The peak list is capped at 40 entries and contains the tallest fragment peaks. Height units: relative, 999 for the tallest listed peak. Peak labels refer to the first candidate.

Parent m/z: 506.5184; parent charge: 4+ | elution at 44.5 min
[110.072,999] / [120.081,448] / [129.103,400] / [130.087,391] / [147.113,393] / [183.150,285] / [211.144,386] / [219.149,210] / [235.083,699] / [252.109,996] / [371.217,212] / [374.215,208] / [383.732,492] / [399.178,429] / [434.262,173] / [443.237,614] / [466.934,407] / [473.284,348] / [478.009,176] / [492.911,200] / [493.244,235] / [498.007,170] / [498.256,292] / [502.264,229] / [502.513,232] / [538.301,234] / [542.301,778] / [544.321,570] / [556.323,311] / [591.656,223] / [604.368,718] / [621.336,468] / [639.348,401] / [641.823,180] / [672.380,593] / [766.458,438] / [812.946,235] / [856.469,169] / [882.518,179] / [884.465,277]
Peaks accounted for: y_1 147.11 | y_4 434.26 | y_6 604.37 | y_7²⁺ 371.22 | y_13³⁺ 466.93 | y_15²⁺ 812.95 | y_15³⁺ 542.30 | y_17⁴⁺ 478.01 | b_2 252.11 | b_3 399.18 | b_11²⁺ 641.82 | b_13³⁺ 492.91 | y_1-H2O 129.10 | y_1-NH3 130.09 | b_2-NH3 235.08 | parent-NH3⁴⁺ 502.26 | imm. H 110.07 | imm. F 120.08 | b_13³⁺ 13C 493.24 | parent-NH3⁴⁺ 13C 502.51
Likeliest peptide: NHFPEIRPGSFHGLSSLK, probability 90%
Elemental formula: C92H139N27O25
Mass error: +0.5 ppm
Protein: Leucine-rich repeat-containing protein 4 (LRRC4, Q9HBW1)
Neutral mass: 2022.044 Da

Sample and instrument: The origin of the sample is Homo sapiens. Fragmentation method: HCD.